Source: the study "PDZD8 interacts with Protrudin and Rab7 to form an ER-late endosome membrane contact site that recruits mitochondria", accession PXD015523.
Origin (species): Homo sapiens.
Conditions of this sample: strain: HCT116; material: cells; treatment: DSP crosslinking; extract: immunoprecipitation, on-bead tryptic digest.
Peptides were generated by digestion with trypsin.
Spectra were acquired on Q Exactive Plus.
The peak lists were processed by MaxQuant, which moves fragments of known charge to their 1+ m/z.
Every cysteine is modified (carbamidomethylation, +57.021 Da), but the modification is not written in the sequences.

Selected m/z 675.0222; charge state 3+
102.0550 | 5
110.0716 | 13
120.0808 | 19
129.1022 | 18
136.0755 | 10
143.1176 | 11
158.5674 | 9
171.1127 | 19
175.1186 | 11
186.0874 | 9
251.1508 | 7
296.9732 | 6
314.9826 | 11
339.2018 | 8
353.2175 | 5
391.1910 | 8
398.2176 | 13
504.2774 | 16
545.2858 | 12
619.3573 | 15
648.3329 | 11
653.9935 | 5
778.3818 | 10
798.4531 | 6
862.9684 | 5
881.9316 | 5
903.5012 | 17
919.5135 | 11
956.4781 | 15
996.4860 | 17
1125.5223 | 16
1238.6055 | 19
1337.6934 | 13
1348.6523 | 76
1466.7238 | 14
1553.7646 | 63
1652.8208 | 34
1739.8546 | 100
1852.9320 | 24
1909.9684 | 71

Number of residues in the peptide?
The peptide is 18 residues long.

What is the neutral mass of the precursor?
(m/z − 1.00728) × 3 = 2022.045 Da.

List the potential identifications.
IGLSVSEVIEGYEIACRK - 99%

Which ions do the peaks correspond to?
Imm-E	102.0550
y1-H2O	129.1022
Imm-Y	136.0755
a2	143.1176
b2	171.1127
b4-H2O	353.2175
y8	996.4860
y9	1125.5223
y10	1238.6055
y11	1337.6934
y12	1466.7238
y13	1553.7646
y14	1652.8208
y15	1739.8546
y16	1852.9320
y17	1909.9684

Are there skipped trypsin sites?
1, C-terminal to R17.

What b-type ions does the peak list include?
b2.